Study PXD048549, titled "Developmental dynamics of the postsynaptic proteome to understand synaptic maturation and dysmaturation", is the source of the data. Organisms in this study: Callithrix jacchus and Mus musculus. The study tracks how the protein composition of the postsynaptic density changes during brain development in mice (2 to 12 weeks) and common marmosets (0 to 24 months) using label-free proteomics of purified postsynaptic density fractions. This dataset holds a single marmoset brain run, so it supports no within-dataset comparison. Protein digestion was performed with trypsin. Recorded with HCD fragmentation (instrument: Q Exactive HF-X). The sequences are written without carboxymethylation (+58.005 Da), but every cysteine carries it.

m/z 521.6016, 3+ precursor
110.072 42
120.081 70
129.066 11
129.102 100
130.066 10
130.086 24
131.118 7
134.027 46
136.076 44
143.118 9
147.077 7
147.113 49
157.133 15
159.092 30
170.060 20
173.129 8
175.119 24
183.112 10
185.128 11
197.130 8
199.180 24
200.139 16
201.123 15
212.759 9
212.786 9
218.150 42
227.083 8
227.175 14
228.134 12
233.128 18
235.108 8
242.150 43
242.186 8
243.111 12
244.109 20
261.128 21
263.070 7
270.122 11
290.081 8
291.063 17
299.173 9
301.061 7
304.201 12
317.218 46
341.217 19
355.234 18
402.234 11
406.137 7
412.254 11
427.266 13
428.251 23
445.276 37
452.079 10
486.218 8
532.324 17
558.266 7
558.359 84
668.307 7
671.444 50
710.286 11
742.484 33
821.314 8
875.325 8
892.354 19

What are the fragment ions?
{"y1 +K": 147.11, "y2 +A": 218.15, "y3 +V": 317.22, "y4 +Q": 445.28, "y5 +L": 558.36, "y6 +L": 671.44, "y7 +A": 742.48, "b2 +LK": 242.19, "b6": 821.31, "b7 +A": 892.35, "y1-H2O": 129.10, "y1-NH3": 130.09, "y2-H2O": 200.14, "y2-NH3": 201.12, "y4-H2O": 427.27, "y4-NH3": 428.25, "b7-NH3": 875.33, "internal QVA": 299.17, "internal LQV": 341.22, "internal LLQ": 355.23, "internal LQVA": 412.25, "internal CEC": 452.08}

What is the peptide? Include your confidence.
LKCECQALLQVAK
Confidence: near certain, 99%
Not ruled out: none in contention

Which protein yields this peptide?
cGMP-dependent 3',5'-cyclic phosphodiesterase (Pde2a, Q922S4, Mus musculus), residues 388 to 400 (shared; other genes: 2).

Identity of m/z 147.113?
What appears at m/z 147.113 is y1, namely the last residue (K), charge 1+.

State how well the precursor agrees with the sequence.
The calculated m/z comes out at 521.6021, for an error of -0.9 ppm.

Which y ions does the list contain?
y1, y2, y3, y4, y5, y6 and y7.